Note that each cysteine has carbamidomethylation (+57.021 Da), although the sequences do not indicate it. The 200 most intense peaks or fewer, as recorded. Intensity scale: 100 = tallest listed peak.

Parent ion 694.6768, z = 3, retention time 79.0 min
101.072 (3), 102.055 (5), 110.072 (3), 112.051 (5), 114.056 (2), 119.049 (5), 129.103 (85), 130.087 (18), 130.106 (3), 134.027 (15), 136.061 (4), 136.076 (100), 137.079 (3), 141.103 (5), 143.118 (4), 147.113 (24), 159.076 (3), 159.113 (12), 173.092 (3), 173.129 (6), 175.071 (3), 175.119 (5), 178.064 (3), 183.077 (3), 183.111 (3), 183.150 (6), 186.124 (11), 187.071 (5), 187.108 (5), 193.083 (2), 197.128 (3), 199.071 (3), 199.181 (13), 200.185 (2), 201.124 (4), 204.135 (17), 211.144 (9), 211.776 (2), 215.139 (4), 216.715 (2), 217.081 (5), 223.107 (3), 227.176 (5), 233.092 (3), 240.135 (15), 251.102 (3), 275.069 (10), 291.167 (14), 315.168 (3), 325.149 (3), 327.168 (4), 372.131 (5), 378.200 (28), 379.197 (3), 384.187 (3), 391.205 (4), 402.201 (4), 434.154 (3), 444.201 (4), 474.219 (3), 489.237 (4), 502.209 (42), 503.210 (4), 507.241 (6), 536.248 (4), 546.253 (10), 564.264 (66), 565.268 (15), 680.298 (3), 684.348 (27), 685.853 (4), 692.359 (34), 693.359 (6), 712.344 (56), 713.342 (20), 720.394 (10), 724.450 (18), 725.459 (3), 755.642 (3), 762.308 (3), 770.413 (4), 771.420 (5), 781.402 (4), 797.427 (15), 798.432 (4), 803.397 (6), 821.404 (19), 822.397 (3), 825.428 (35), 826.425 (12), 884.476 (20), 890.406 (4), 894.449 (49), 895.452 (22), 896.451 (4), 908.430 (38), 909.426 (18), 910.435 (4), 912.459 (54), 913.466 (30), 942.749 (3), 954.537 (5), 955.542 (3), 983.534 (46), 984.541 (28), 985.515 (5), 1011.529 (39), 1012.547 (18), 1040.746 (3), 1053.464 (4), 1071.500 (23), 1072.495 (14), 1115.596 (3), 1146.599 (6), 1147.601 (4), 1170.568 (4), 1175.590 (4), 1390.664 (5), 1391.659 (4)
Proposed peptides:
* [Carbamyl]-ACARPLISVYSEKGESSGK (prob. 90%)
Modified residues: carbamylation on the N-terminus
Chemical formula: C87H144N26O31S
Precursor mass error: -6.0 ppm
Explained intensity: 71%
Backbone bonds with an ion: 13 of 18
Residues whose order the peaks leave open: A1-L6
Marked peaks:
102.055: imm. E
129.103: y1-H2O
130.087: y1-NH3
130.106: y1-H2O M+1
136.076: imm. Y
137.079: imm. Y M+1
147.113: y1
159.076: internal-GE-CO
173.129: internal-IS-CO
175.071: internal-SS
183.111: internal-IS-H2O
183.150: internal-PL-CO
186.124: y2-H2O
187.071: internal-GE
187.108: y2-NH3
199.071: internal-SE-H2O
199.181: internal-LI-CO
200.185: internal-LI-CO M+1
201.124: internal-IS
204.135: y2
211.144: internal-PL
217.081: internal-SE
223.107: internal-YS-CO
227.176: internal-LI
233.092: internal-YS-H2O
251.102: internal-YS
291.167: y3
315.168: internal-EKG
378.200: y4
402.201: y8-H2O++
489.237: y5-H2O
507.241: y5
536.248: y10++
546.253: y6-H2O
564.264: y6
565.268: y6 M+1
685.853: y13++
692.359: y7
693.359: y7 M+1
712.344: b6
713.342: b6 M+1
803.397: y8-H2O
821.404: y8
825.428: b7
826.425: b7 M+1
884.476: a8
890.406: y9-H2O
894.449: b8-H2O
895.452: b8-H2O M+1
896.451: b8-H2O M+2
908.430: y9
909.426: y9 M+1
910.435: y9 M+2
912.459: b8
913.466: b8 M+1
1011.529: b9
1053.464: y10-H2O
1071.500: y10
1072.495: y10 M+1
1170.568: y11
1390.664: b12
1391.659: b12 M+1

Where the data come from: Source organism: Homo sapiens. Sample details: strain: primary human umbilical vein endothelial cells (HUVEC); material: cells; extract: nuclear protein fraction; treatment: untreated control; method: Q Exactive, data-dependent label-free. Digested with trypsin. Fragmentation was carried out by HCD.